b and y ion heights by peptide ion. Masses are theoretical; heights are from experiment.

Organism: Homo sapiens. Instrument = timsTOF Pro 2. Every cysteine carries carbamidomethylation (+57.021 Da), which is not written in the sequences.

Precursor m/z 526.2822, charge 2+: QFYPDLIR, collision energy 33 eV
401.287	33	y3+
439.198	11	b3+
516.314	28	y4+
613.367	100	y5+
776.430	75	y6+
923.499	11	y7+

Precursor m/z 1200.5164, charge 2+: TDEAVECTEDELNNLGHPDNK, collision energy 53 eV
346.124	73	b3+
376.183	79	y3+
417.162	39	b4+
473.235	88	y4+
516.230	58	b5+
610.294	100	y5+
667.316	97	y6+
894.443	52	y8+
1008.486	27	y9+
1121.570	45	y10+
1250.612	71	y11+
1365.639	62	y12+

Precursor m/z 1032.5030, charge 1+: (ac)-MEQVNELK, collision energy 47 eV
389.239	100	y3+
431.159	80	b3+
503.282	95	y4+
530.228	79	b4+
602.351	94	y5+
730.409	59	y6+
773.313	84	b6+
859.452	64	y7+

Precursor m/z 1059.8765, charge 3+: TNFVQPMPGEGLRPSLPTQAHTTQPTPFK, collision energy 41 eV
363.166	62	b3+
462.235	73	b4+
589.334	52	y5+
590.293	41	b5+
687.346	100	b6+
862.943	68	b16++
875.960	60	y16++
1039.063	65	y19++
1061.541	29	b20++
1101.503	44	b10+
1127.584	37	y10+
1180.621	52	y22++
1246.142	78	y23++
1294.668	48	y24++
1295.148	64	b24++
1358.697	25	y25++

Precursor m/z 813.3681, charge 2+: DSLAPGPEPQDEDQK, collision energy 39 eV
316.150	100	b3+
387.187	74	b4+
541.262	41	b6+
634.268	34	y5+
859.379	58	y7+
988.422	54	y8+
1085.475	34	y9+
1142.496	60	y10+
1239.549	30	y11+
1310.586	40	y12+

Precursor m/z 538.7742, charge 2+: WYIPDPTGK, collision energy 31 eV
350.150	39	b2+
402.235	87	y4+
463.234	37	b3+
517.262	62	y5+
560.287	16	b4+
614.314	100	y6+
727.398	54	y7+
890.462	38	y8+

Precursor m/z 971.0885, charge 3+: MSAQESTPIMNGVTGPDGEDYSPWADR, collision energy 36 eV
547.262	63	y4+
644.315	57	y5+
704.294	93	y12++
731.347	48	y6+
735.298	100	b7+
783.329	87	y14++
945.435	40	b9+
1009.437	49	y8+
1076.475	36	b10+
1088.984	73	y20++
1138.480	69	y9+
1195.501	49	y10+
1346.608	44	b13+

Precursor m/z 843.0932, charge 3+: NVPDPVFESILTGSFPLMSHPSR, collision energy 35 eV
311.171	69	b3+
426.198	57	b4+
658.824	100	y12++
714.335	96	y6+
815.424	78	y15++
924.472	32	y8+
1051.541	41	y19++
1071.540	41	y9+
1109.054	40	y20++
1157.580	77	y21++
1158.572	37	y10+
1215.594	50	y11+